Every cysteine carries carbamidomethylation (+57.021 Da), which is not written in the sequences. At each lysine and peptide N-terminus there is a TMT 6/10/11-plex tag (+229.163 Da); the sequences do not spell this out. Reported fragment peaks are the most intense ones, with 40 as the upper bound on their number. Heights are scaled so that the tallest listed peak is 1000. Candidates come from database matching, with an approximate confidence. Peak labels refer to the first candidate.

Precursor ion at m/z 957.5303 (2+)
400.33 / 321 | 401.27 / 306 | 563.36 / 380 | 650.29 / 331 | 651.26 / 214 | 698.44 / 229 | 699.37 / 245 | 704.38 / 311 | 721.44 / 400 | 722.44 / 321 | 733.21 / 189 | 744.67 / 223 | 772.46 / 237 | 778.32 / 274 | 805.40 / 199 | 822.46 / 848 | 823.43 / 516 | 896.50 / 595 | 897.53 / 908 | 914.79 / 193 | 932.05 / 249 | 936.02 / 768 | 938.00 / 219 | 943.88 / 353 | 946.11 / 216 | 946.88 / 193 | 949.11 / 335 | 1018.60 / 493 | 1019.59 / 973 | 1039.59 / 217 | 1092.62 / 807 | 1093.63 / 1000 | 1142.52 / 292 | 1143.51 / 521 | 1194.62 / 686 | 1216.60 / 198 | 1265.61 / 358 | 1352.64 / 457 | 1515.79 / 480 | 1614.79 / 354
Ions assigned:
ion	m/z
b2	400.33
y3	401.27
b3	563.36
b4	650.29
y6	698.44
b5	721.44
b6	822.46
b6 isotope	823.43
y8	896.50
b8	1018.60
y10	1092.62
b10	1216.60
Sequences that fit:
1. AVYSATPVPTPSLPER | 0.99
Chemical formula: C84[13C]4H141N20[15N]O26
Error: -0.0 ppm
Intensity explained: 33%
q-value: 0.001
Protein match: Small ribosomal subunit protein mS35 (MRPS35, P82673)
Cleavage: one end was not made by the enzyme

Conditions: The sample was prepared from Homo sapiens. Sample details: fraction: 2. Proteolysis: trypsin. Instrument: Orbitrap Fusion Lumos, CID. Expect fragment mass errors of up to 0.5 m/z.